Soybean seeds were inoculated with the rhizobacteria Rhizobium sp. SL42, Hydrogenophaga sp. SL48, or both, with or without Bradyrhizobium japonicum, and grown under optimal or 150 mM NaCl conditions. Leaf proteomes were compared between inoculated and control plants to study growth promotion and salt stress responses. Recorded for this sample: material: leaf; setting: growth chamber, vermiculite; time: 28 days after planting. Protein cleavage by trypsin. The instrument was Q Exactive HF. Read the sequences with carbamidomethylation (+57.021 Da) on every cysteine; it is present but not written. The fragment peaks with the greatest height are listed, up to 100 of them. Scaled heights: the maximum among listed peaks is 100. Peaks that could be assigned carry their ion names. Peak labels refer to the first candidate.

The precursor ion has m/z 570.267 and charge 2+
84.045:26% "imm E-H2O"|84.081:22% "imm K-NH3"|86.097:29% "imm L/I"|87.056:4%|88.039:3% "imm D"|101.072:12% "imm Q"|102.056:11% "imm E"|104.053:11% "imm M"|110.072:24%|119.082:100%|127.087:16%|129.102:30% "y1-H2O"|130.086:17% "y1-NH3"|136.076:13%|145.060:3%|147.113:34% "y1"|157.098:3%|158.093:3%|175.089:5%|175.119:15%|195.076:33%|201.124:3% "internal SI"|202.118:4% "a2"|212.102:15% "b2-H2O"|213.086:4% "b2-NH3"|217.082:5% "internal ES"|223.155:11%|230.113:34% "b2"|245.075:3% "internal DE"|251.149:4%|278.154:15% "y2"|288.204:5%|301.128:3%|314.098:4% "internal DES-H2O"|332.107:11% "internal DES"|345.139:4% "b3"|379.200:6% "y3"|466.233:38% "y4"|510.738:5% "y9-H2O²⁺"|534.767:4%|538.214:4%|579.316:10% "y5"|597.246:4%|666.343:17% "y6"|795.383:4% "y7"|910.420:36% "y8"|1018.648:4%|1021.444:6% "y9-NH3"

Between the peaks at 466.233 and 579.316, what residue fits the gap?
Here the gap is 113.083, a match for leucine or isoleucine (L/I) with its residue mass of 113.084.

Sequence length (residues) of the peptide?
Peptide length = 10 residues.

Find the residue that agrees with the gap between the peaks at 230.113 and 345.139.
A gap of 115.026 fits aspartate (D), residue mass 115.027.

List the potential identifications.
{"TQDESISTMK": "almost certain, 99%"}